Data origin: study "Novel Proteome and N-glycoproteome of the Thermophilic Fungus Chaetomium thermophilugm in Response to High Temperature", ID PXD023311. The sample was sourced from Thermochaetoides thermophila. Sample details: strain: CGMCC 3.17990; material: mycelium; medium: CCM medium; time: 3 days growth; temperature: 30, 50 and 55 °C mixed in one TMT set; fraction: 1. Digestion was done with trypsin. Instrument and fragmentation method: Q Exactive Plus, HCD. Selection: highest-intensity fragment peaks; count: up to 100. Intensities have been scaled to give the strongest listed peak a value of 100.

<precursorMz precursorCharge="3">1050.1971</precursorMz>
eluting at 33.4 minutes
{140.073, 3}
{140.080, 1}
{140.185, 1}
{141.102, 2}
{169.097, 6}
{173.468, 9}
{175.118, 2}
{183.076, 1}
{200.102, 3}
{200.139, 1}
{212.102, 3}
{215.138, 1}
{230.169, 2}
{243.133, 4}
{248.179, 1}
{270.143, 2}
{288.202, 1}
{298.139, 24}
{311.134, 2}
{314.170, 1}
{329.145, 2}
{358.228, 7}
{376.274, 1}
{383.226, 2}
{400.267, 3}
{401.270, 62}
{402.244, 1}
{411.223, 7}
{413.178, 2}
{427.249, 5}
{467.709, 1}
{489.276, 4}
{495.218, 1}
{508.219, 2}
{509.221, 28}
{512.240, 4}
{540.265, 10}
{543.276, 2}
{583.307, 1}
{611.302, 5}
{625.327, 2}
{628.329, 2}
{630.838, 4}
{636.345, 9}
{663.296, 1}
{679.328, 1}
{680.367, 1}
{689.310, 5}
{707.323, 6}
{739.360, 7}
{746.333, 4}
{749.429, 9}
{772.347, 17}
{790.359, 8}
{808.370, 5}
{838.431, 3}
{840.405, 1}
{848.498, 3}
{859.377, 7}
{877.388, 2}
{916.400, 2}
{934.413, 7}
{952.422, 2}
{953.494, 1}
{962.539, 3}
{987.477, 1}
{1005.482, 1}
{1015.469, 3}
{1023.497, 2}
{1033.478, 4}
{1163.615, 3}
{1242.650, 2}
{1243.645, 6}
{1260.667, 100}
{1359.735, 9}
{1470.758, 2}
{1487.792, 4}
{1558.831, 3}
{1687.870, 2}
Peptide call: [TMT6plex]-GAC[Trioxidation]PTTSGVPAEIEAQVPNSNVIFSNIR (0.90)
Matched intensity: 67% | Protein's organism: Chaetomium thermophilum | Precursor neutral mass: 3147.569 Da
Labelled peaks: 175.118 is y1 | 288.202 is y2 | 402.244 is y3 | 489.276 is y4 | 636.345 is y5 | 749.429 is y6 | 848.498 is y7 | 962.539 is y8 | 1163.615 is y10 | 1260.667 is y11 | 630.838 is y11(2+) | 1359.735 is y12 | 680.367 is y12(2+) | 1487.792 is y13 | 1558.831 is y14 | 1687.870 is y15 | 358.228 is b2 | 509.221 is b3 | 707.323 is b5 | 808.370 is b6 | 952.422 is b8 | 1242.650 is y11-18 | 1243.645 is y11-17 | 1470.758 is y13-17 | 689.310 is b5-18 | 790.359 is b6-18 | 877.388 is b7-18 | 934.413 is b8-18 | 1033.478 is b9-18 | 679.328 is a5 | 141.102 is int PA-28 | 169.097 is int PA | 200.102 is int AQ | 212.102 is int PN | 215.138 is int EI-28 | 243.133 is int EI | 298.139 is int PAE | 311.134 is int EAQ-18 | 314.170 is int AEI | 329.145 is int EAQ | 411.223 is int PAEI | 413.178 is int PNSN | 540.265 is int PAEIE | 543.276 is int PTTSGV | 611.302 is int PAEIEA | 625.327 is int PNSNVI | 230.169 is whole tag